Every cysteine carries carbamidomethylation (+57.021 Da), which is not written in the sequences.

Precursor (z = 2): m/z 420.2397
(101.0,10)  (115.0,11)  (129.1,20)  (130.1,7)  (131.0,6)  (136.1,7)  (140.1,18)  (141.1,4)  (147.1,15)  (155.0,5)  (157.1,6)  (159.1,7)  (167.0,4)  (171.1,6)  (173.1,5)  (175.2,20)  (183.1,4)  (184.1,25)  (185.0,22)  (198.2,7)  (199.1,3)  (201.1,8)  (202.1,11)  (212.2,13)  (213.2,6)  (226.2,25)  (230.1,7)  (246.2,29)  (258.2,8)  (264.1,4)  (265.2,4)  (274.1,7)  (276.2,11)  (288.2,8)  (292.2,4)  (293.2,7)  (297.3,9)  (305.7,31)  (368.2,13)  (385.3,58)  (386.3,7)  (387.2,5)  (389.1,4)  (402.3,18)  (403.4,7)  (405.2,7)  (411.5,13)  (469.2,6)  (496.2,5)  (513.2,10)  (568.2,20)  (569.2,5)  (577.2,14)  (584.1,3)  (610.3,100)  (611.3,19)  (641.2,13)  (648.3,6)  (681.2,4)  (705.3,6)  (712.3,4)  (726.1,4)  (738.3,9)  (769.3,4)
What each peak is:
101.0 a1
157.1 y1-H2O
175.2 y1
202.1 a2
212.2 b2-H2O
230.1 b2
288.2 y2
305.7 y5(2+)
368.2 y3-NH3
385.3 y3
386.3 y3 isotope
411.5 precursor-H2O(2+)
496.2 y4-NH3
513.2 y4
610.3 y5
611.3 y5 isotope
648.3 b6-NH3
Match: QTPQPLR (confidence 0.99)
Modified residues: none; Elemental formula: C36H62N12O11; Monoisotopic mass: 838.4661 Da; Explained intensity: 44%; Cleavages seen: 5 of 6; Residues whose order the peaks leave open: Q1-T2

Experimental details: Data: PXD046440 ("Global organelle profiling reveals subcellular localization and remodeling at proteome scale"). The study covers Homo sapiens and Human coronavirus OC43. Experimental condition: strain: HEK293; material: cells. The digesting enzyme was trypsin. MS/MS on Orbitrap Fusion Lumos, fragmentation by HCD. Expect fragment mass errors of up to 0.5 m/z.